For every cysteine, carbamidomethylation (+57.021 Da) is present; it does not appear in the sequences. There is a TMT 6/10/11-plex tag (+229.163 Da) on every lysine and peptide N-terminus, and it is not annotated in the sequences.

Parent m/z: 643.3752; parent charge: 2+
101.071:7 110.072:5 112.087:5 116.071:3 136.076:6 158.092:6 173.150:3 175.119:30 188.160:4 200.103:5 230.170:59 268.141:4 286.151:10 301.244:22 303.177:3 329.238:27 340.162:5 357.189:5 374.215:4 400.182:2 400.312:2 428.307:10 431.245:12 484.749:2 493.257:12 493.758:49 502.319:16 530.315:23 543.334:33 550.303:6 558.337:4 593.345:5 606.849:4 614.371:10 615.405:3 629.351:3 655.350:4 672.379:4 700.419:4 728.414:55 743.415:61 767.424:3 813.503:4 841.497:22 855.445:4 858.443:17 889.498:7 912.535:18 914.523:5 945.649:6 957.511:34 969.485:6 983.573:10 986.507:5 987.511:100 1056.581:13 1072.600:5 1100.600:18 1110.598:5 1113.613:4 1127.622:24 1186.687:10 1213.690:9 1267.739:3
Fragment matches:
- 743.415: y7
- 230.170: intact tag
- 728.414: b5
- 957.511: y9
- 543.334: b3
- 175.119: y1
- 329.238: b1
- 841.497: b6
- 301.244: a1
- 912.535: b7
- 858.443: y8
- 614.371: b4
- 983.573: b8
- 428.307: b2
- 286.151: y2-NH3
- 101.071: imm(Q)
- 158.092: y1-NH3
- 357.189: y3-NH3
- 200.103: internal AQ
- 112.087: imm(R-NH3)
- 813.503: a6
- 672.379: y6
- 700.419: a5
- 374.215: y3
- 558.337: y5
- 655.350: y6-NH3
- 303.177: y2
- 400.312: a2
- 400.182: internal VDAN
Candidates:
* VVDANIAAQR	99%
Calculated monoisotopic mass: 1284.7353 Da
Error: +0.4 ppm
Explained intensity: 55%
Protein match: Flotillin-like protein FloA (floA, Q99TS3)
Organism: Staphylococcus aureus
Precursor neutral mass: 1284.736 Da
Stretches of unproven order: none

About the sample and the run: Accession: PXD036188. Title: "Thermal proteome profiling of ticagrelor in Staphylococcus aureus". Source organism: Staphylococcus aureus. Sample conditions: tmt mix: ticagrelor doses and temperatures (2D thermal proteome profiling). enzyme=trypsin. MS/MS acquired on Q Exactive.